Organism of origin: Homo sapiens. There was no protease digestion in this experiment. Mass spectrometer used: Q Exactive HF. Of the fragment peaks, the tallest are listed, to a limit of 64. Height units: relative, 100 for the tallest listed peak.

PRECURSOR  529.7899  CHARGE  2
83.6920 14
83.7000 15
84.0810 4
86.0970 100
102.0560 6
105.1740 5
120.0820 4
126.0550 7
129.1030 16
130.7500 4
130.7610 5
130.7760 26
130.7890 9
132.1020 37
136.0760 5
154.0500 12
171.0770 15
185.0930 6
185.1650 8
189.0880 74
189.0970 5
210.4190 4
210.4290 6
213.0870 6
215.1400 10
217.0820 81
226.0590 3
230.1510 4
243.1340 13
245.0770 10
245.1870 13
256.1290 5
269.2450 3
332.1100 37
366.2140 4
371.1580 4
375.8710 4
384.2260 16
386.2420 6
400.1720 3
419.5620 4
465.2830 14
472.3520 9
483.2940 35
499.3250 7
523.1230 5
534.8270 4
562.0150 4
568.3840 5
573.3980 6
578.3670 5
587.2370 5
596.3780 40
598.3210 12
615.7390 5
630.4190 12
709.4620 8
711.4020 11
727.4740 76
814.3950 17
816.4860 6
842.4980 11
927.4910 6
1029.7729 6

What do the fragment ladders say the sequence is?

With a charge of 2+, the precursor at m/z 529.7899 amounts to 1057.565 Da as a neutral molecule.

The y series is read from the C-terminus and starts from water plus a proton (19.018):
y1 132.1020: +113.0842 = L/I
y2 245.1870: +113.0850 = L/I
y4 472.3520: +227.1650 = perhaps K + V (order unknown)
y5 573.3980: +101.0460 = T
y6 630.4190: +57.0210 = G
y7 727.4740: +97.0550 = P
y8 842.4980: +115.0240 = D
What remains between the final y ion and the whole peptide (MH+)? 216.07 = perhaps C + L/I, or D + T, or E + S (order unknown)

Beginning at a proton (1.007), read the b ions from the N-terminus:
b2 217.0820: +216.0747 = perhaps C + L/I, or D + T, or E + S (order unknown)
b3 332.1100: +115.0280 = D
b ion 587.2370: +255.1270 = an unresolved gap
b ion 814.3950: +227.1580 = perhaps A + R, or K + V (order unknown)
b ion 927.4910: +113.0960 = L/I
Between the last b ion and the whole peptide (MH+ - H2O): 113.07 = L/I

Result: <gap 216.0747>DPGT<gap 227.1580>LL, incomplete where a mass is shown. Read L as L or I.

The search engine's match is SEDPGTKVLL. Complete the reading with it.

SE weighs 216.075, for the gap of 216.0747.
KV weighs 227.163, for the gap of 227.1580.
The whole peptide comes to 1057.566 Da, against 1057.565 measured.

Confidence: 0.99
Identified fragments: y1 at 132.10, y2 at 245.19, y4 at 472.35, y5 at 573.40, y6 at 630.42, y7 at 727.47, y8 at 842.50, b2 at 217.08, b3 at 332.11, b6 at 587.24, b8 at 814.40, b9 at 927.49, y7-H2O at 709.46, a2 at 189.09, int. DP-CO at 185.09, int. DP at 213.09, int. TK at 230.15, int. ED at 245.08, int. PGT at 256.13, int. DPGT at 371.16, int. PGTK at 384.23, int. GTKV at 386.24, int. PGTKV at 483.29, int. PGTKVL at 596.38, Imm-K-NH3 at 84.08, Imm-L/I at 86.10, Imm-E at 102.06